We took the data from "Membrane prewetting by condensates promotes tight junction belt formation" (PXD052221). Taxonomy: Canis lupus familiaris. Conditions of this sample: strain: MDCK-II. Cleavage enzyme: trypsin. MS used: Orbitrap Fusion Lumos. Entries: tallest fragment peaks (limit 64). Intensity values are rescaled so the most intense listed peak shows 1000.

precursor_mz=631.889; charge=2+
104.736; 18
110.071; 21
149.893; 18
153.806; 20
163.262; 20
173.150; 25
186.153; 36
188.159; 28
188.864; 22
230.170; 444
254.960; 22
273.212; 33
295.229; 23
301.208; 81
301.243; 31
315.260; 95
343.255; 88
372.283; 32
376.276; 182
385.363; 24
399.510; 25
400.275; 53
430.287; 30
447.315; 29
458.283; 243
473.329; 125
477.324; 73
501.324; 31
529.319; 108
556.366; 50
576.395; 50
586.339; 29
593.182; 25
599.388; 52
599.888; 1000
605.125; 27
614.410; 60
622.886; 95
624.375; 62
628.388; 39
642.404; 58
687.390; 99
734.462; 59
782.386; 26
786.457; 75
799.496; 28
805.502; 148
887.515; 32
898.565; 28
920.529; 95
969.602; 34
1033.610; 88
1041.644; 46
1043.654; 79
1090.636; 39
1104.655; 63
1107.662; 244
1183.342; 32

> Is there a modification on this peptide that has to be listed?
Yes, specifically a TMT 6/10/11-plex tag on the N-terminus and a TMT 6/10/11-plex tag on K8.

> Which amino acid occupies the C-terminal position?
K (lysine).

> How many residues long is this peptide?
A total of 8 residues.

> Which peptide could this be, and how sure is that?
[TMT6plex]-LDAGTVTK[TMT6plex] - high

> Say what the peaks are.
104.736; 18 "unknown"
110.071; 21 "unknown"
149.893; 18 "unknown"
153.806; 20 "unknown"
163.262; 20 "unknown"
173.150; 25 "unknown"
186.153; 36 "unknown"
188.159; 28 "unknown"
188.864; 22 "unknown"
230.170; 444 "cleaved tag"
254.960; 22 "unknown"
273.212; 33 "unknown"
295.229; 23 "unknown"
301.208; 81 "unknown"
301.243; 31 "unknown"
315.260; 95 "a1"
343.255; 88 "b1"
372.283; 32 "unknown"
376.276; 182 "y1"
385.363; 24 "unknown"
399.510; 25 "unknown"
400.275; 53 "unknown"
430.287; 30 "a2"
447.315; 29 "unknown"
458.283; 243 "b2"
473.329; 125 "unknown"
477.324; 73 "y2"
501.324; 31 "a3"
529.319; 108 "b3"
556.366; 50 "unknown"
576.395; 50 "y3"
586.339; 29 "b4"
593.182; 25 "unknown"
599.388; 52 "unknown"
599.888; 1000 "unknown"
605.125; 27 "unknown"
614.410; 60 "unknown"
622.886; 95 "precursor-H2O^2+"
624.375; 62 "unknown"
628.388; 39 "unknown"
642.404; 58 "unknown"
687.390; 99 "b5"
734.462; 59 "y5"
782.386; 26 "unknown"
786.457; 75 "b6"
799.496; 28 "unknown"
805.502; 148 "y6"
887.515; 32 "unknown"
898.565; 28 "unknown"
920.529; 95 "y7"
969.602; 34 "unknown"
1033.610; 88 "unknown"
1041.644; 46 "unknown"
1043.654; 79 "unknown"
1090.636; 39 "unknown"
1104.655; 63 "unknown"
1107.662; 244 "unknown"
1183.342; 32 "unknown"

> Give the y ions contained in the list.
y1, y2, y3, y5, y6 and y7.

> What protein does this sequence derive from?
Arpin (ARPIN, A0A8C0PVT3), residues 314 to 321; the same sequence is also encoded elsewhere (other genes: 1).